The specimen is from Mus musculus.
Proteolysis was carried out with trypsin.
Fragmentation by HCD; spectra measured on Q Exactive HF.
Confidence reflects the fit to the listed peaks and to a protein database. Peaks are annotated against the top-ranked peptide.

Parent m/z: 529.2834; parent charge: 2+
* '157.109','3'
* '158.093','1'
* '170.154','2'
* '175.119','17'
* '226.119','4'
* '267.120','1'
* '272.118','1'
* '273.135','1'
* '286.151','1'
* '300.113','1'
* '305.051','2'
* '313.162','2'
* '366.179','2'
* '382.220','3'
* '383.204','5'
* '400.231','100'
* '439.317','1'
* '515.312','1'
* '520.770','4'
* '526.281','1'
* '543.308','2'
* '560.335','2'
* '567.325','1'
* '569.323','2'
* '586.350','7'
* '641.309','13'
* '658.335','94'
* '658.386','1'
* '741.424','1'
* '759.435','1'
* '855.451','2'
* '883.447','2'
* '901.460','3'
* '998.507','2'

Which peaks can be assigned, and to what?
175.12 [y1]; 400.23 [y3]; 741.42 [y6]; 901.46 [y7]; 543.31 [b4]; 658.34 [b5]; 883.45 [b7]; 157.11 [y1-H2O]; 158.09 [y1-NH3]; 286.15 [y2-NH3]; 382.22 [y3-H2O]; 383.20 [y3-NH3]; 300.11 [b2-NH3]; 526.28 [b4-NH3]; 641.31 [b5-NH3]; 515.31 [a4]; 855.45 [a7]; 520.77 [precursor-NH3++]; 226.12 [internal PQ]

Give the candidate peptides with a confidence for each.
RC(+57.02)LLDPQR
Confidence: confident

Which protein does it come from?
Amyloid beta precursor like protein 1 (Aplp1, Q03157), residues 83 to 90.

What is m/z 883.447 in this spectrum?
The m/z 883.447 peak is b7, meaning the first 7 residues (RCLLDPQ), charge 1+.